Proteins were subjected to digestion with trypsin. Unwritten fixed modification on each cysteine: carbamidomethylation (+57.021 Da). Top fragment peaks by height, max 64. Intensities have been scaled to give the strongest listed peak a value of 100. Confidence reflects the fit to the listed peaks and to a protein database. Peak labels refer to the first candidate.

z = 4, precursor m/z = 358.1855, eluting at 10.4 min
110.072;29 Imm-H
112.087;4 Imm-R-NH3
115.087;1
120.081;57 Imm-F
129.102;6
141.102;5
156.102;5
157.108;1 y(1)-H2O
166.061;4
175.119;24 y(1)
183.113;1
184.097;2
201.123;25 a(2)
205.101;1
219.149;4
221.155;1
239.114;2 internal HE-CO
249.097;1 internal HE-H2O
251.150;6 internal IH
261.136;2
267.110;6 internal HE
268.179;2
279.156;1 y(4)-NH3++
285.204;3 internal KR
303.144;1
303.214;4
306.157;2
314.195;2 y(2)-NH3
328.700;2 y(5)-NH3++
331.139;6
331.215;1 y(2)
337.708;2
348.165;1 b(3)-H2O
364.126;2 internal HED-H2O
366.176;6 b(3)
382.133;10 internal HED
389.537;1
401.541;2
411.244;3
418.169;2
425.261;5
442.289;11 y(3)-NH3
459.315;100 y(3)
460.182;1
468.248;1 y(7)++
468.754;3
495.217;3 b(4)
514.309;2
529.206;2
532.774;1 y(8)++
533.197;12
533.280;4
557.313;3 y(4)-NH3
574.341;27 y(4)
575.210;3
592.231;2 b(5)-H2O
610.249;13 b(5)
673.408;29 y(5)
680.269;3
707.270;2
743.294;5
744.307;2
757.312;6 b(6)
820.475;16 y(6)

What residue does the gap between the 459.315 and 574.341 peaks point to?
The spacing comes out at 115.026. That corresponds to aspartate (D), residue mass 115.027.

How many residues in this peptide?
A total of 11 residues.

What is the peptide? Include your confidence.
#1 DIHEDFVDKRR (confidence 0.99)

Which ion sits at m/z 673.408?
For m/z 673.408, the assignment is y(5): the last 5 residues (VDKRR), charge 1+.

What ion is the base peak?
m/z 459.315 is due to y(3), that is, the last 3 residues (KRR), charge 1+.

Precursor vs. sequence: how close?
Theoretical m/z 358.1850; mass error +1.3 ppm.